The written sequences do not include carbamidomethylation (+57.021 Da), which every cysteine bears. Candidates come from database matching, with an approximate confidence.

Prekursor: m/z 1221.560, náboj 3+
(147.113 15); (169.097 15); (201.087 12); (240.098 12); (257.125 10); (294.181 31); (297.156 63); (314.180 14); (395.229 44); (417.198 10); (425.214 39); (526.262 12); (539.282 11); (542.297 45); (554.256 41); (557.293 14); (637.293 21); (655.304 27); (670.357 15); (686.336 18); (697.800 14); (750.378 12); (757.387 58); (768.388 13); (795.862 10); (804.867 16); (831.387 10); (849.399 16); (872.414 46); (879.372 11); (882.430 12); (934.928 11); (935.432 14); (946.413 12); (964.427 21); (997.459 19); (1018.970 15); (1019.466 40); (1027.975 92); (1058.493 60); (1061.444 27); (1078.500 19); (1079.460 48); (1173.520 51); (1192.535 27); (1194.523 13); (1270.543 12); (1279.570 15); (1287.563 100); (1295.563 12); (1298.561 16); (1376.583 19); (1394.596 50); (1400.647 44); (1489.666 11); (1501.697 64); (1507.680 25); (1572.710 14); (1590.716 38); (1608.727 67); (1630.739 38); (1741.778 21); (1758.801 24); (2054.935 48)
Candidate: EALKDEYDDLSDLTPAQQETLNDWDSQFTFK (99%)
PTMs: none; Calculated mass: 3661.6584 Da; Intensity explained: 90%; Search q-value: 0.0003; Source protein: Membrane-associated progesterone receptor component 1 (Pgrmc1, P70580); Precursor neutral mass: 3661.658 Da; Order not fixed by the main ion series: E1-A2, L3-D5, P15-Q17
Fragment annotation: y1 147.11, y2 294.18, y3 395.23, y4 542.30, y5 670.36, y6 757.39, y7 872.41, y8 1058.49, y9 1173.52, y10 1287.56, y11 1400.65, y12 1501.70, y13 1630.74, y14 1758.80, y17 2054.94, y17 2+ 1027.98, y18 2+ 1078.50, b2 201.09, b5 557.29, b6 686.34, b7 849.40, b8 964.43, b9 1079.46, b10 1192.54, b11 1279.57, b12 1394.60, b12 2+ 697.80, b13 1507.68, b14 1608.73, b14 2+ 804.87, y10-NH3 1270.54, y14-NH3 1741.78, y15-H2O 2+ 934.93, y17-H2O 2+ 1018.97, y17-NH3 2+ 1019.47, b5-H2O 539.28, b7-H2O 831.39, b8-H2O 946.41, b9-H2O 1061.44, b12-H2O 1376.58, b13-H2O 1489.67, b14-H2O 1590.72, b14-H2O 2+ 795.86, int. PA 169.10, int. QQ 257.13, int. PAQ 297.16, int. SDLT 417.20, int. PAQQ 425.21, int. PAQQE 554.26, int. PAQQET 655.30, y15-H2O 2+ isotope 935.43

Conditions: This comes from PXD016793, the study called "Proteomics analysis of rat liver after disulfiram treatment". The sample is from Rattus norvegicus. Sample conditions: strain: Sprague-Dawley; material: liver; treatment: disulfiram; dose: 100 mg/kg body weight; medium: standard diet; time: 12 weeks. Enzyme used for proteolysis: trypsin. Acquired on Q Exactive with HCD.